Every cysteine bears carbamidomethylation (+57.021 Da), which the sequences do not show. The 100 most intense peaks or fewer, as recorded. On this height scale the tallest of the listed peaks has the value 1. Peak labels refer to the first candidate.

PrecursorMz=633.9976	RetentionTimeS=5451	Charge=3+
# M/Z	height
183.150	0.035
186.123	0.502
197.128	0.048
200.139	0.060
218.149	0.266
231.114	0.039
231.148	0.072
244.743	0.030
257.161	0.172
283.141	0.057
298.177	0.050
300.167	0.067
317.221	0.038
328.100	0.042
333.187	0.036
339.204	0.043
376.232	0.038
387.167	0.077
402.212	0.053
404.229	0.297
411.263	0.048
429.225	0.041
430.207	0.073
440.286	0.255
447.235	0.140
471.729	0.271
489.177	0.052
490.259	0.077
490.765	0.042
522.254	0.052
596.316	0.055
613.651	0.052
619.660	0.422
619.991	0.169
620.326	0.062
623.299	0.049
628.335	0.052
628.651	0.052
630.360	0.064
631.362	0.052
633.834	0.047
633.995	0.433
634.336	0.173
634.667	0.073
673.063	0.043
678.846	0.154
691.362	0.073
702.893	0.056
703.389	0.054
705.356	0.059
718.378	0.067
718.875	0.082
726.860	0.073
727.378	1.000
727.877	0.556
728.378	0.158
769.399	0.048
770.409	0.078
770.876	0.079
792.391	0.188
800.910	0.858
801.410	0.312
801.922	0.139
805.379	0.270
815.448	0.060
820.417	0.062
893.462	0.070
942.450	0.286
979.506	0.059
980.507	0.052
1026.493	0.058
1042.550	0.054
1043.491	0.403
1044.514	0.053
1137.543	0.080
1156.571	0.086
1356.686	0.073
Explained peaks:
* 186.123 = GK internal
* 200.139 = y_2-H2O
* 218.149 = y_2
* 231.114 = MV internal
* 283.141 = b_3-NH3
* 298.177 = PSL internal
* 300.167 = b_3
* 317.221 = y_3
* 411.263 = PSLL internal
* 429.225 = b_4-H2O
* 430.207 = b_4-NH3
* 447.235 = b_4
* 471.729 = y_8^2
* 489.177 = NENM internal
* 522.254 = y_9^2
* 596.316 = b_11-H2O^2
* 633.995 = parent^3
* 634.336 = parent^3 iso1
* 634.667 = parent^3 iso2
* 678.846 = y_12^2
* 718.378 = y_13-H2O^2
* 718.875 = y_13-NH3^2
* 726.860 = b_13^2
* 727.378 = y_13^2
* 727.877 = y_13^2 iso1
* 728.378 = y_13^2 iso2
* 792.391 = b_14^2
* 800.910 = y_14^2
* 801.410 = y_14^2 iso1
* 805.379 = y_7
* 893.462 = y_16^2
* 942.450 = y_8
* 1043.491 = y_9
* 1156.571 = y_10
* 1356.686 = y_12
First choice: [Carbamyl]-AGKFPSLLTHNENMVAK
Match confidence: 0.99
Modified residues: carbamylation on the N-terminus | Theoretical neutral mass: 1898.9673 Da | Mass error: +1.9 ppm | Matched intensity: 67% | Bonds covered: 11 of 16 | Protein: Large ribosomal subunit protein uL1 (RPL10A, P62906) | Residues: 131-147 | Observed mass: 1898.971 Da

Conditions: The sample under study is from Homo sapiens. Experimental condition: run type: fraction series; material: cell lysate tryptic digest; method: 2D SCX-RP UHPLC-MS/MS, long gradients; fraction: SCX 100 mM salt step. The protein sample was treated with trypsin for digestion. MS/MS fragmentation: HCD.